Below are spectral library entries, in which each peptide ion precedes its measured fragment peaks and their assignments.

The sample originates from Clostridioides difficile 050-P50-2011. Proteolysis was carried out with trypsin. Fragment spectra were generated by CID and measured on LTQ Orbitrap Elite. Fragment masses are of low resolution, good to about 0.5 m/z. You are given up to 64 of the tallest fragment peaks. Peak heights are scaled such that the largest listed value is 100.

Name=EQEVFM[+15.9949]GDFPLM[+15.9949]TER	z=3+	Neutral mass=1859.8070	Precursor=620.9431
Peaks
240.18 ... 5 = b2-H2O; 320.12 ... 5; 341.03 ... 3; 358.34 ... 2; 369.16 ... 10 = b3-H2O
372.95 ... 9; 381.80 ... 76 = y6(2+); 387.22 ... 2 = b3; 390.78 ... 5; 405.32 ... 12 = y3
440.28 ... 5; 455.27 ... 25 = y7(2+); 456.05 ... 2; 467.26 ... 13; 468.27 ... 22
469.27 ... 4; 476.86 ... 14 = b8(2+); 486.21 ... 6 = b4; 507.16 ... 3; 522.72 ... 2
532.49 ... 5; 536.40 ... 5; 541.40 ... 12 = y9(2+) or b9-H2O(2+); 550.45 ... 14 = b9(2+); 552.34 ... 12 = y4
562.26 ... 2; 564.39 ... 3; 589.98 ... 4; 597.54 ... 3; 600.17 ... 3
601.24 ... 3; 603.29 ... 8; 605.91 ... 11 = y10-H2O(2+); 609.12 ... 35; 612.16 ... 6
633.38 ... 10 = b5; 647.51 ... 2; 665.45 ... 15 = y5; 679.58 ... 26 = y11-H2O(2+); 688.49 ... 40 = y11(2+)
729.18 ... 7; 737.92 ... 8 = y12(2+); 738.56 ... 2; 761.39 ... 3; 762.44 ... 100 = y6
763.46 ... 16 = y6 13C; 779.88 ... 4; 780.52 ... 4 = b6; 793.84 ... 4; 802.56 ... 5 = y13(2+)
837.49 ... 3 = b7; 843.87 ... 4; 909.58 ... 17 = y7; 910.71 ... 4 = y7 13C; 933.85 ... 2
934.47 ... 6 = b8-H2O; 935.54 ... 3 = b8-H2O 13C; 952.42 ... 35 = b8; 953.51 ... 8 = b8 13C; 1063.67 ... 3
1081.69 ... 12 = y9; 1082.65 ... 4 = y9 13C; 1099.53 ... 31 = b9; 1100.55 ... 4 = b9 13C
Est. probability: 99%

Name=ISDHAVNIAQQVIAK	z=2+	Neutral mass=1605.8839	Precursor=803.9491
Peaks
415.43 ... 13; 443.28 ... 13; 453.26 ... 11 = b4; 476.31 ... 23; 504.31 ... 19
511.14 ... 13; 524.30 ... 47 = b5; 528.46 ... 19; 545.96 ... 19; 554.18 ... 18
558.72 ... 19; 567.35 ... 12; 571.18 ... 13; 573.86 ... 13; 589.72 ... 19
612.08 ... 14; 629.67 ... 16; 630.54 ... 24; 639.00 ... 27; 639.90 ... 25
646.51 ... 55 = y12(2+); 657.32 ... 17; 670.42 ... 17; 671.50 ... 17; 672.29 ... 14
682.82 ... 13; 686.47 ... 33 = y6; 688.29 ... 24; 703.13 ... 15; 703.97 ... 23 = y13(2+)
705.38 ... 16; 730.71 ... 14; 737.45 ... 14 = b7; 746.23 ... 11; 750.97 ... 16
755.09 ... 13; 757.61 ... 33 = y7; 758.78 ... 27; 760.39 ... 26; 767.27 ... 11
772.50 ... 36; 773.66 ... 14; 775.63 ... 11; 776.63 ... 13; 777.58 ... 19
782.15 ... 19; 783.42 ... 17; 785.46 ... 100; 786.38 ... 47; 795.13 ... 38 = parent-H2O(2+)
850.44 ... 17 = b8; 948.99 ... 12; 961.40 ... 12; 984.66 ... 50 = y9; 985.71 ... 20 = y9 13C
996.53 ... 14; 1024.62 ... 12; 1046.44 ... 14; 1083.77 ... 31 = y10; 1097.74 ... 11
1154.75 ... 18 = y11; 1177.66 ... 18 = b11; 1276.66 ... 14 = b12; 1390.83 ... 13
Est. probability: 99%

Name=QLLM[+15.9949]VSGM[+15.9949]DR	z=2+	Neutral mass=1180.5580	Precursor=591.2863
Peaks
242.31 ... 1; 261.16 ... 1; 290.17 ... 2; 304.13 ... 2; 338.23 ... 2 = b3-NH3
355.30 ... 2 = b3; 393.46 ... 2; 414.14 ... 3; 414.78 ... 1; 433.24 ... 2
440.34 ... 2; 467.43 ... 2; 471.04 ... 5 = y8(2+); 485.23 ... 12 = b4-NH3; 486.28 ... 3 = b4-NH3 13C
494.24 ... 7 = y4; 495.27 ... 2 = y4 13C; 502.24 ... 2; 513.45 ... 2; 517.50 ... 1
518.39 ... 2; 520.62 ... 1; 525.60 ... 1; 527.45 ... 2 = y9(2+); 545.98 ... 2
549.58 ... 1; 550.64 ... 13; 551.38 ... 2; 552.66 ... 1; 556.21 ... 8
557.51 ... 3; 558.54 ... 1; 559.50 ... 5; 562.02 ... 2; 563.19 ... 1
568.43 ... 2; 569.15 ... 2; 570.01 ... 2; 571.89 ... 3; 573.19 ... 10
574.07 ... 6; 576.27 ... 1; 577.09 ... 1; 578.85 ... 2; 579.75 ... 3
581.39 ... 27 = y5; 582.46 ... 100 = parent-H2O(2+); 583.37 ... 3; 653.35 ... 2; 661.43 ... 1
671.32 ... 3 = b6-NH3; 680.30 ... 14 = y6; 681.44 ... 5 = y6 13C; 733.57 ... 1; 748.43 ... 5
785.84 ... 2; 827.45 ... 3 = y7; 828.52 ... 2 = y7 13C; 847.56 ... 3; 877.65 ... 2
878.62 ... 2; 939.55 ... 2; 940.64 ... 4 = y8; 941.44 ... 2 = y8 13C
Est. probability: 99%